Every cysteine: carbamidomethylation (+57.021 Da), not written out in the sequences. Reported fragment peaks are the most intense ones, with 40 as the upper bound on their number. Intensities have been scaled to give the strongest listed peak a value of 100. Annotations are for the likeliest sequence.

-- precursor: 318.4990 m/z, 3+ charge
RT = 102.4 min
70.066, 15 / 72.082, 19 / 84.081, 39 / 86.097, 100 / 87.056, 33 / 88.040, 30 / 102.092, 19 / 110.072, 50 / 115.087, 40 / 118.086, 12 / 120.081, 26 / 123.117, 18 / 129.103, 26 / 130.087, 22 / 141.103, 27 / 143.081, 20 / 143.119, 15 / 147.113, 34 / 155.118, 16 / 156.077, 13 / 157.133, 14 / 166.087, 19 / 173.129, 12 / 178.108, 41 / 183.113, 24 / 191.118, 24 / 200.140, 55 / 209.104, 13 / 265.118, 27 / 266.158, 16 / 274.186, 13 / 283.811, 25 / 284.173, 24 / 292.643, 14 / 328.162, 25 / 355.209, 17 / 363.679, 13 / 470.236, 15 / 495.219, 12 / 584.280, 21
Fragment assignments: 147.113 = y1 | 284.173 = y2 | 355.209 = y3 | 178.108 = y3++ | 470.236 = y4 | 584.280 = y5 | 292.643 = y5++ | 328.162 = y6++ | 363.679 = y7++ | 129.103 = y1-H2O | 130.087 = y1-NH3 | 87.056 = a1 | 200.140 = a2 | 115.087 = internal-AA-CO | 143.081 = internal-AA | 209.104 = internal-AH | 84.081 = imm. K-NH3 | 86.097 = imm. L/I | 88.040 = imm. D | 110.072 = imm. H
Rank 1: NLAANDAHK
Reliability: confident, 99%
PTMs: none
Calculated mass: 952.4726 Da
Error: +2.6 ppm
Explained intensity: 63%
Backbone bonds with an ion: 7 of 8
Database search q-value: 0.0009
Source protein: Probable voltage-dependent anion-selective channel (vdac-1, Q21752)

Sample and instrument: The study covers Caenorhabditis elegans and Homo sapiens. The digesting enzyme was trypsin. Fragmentation was carried out by HCD, with Q Exactive HF as the instrument.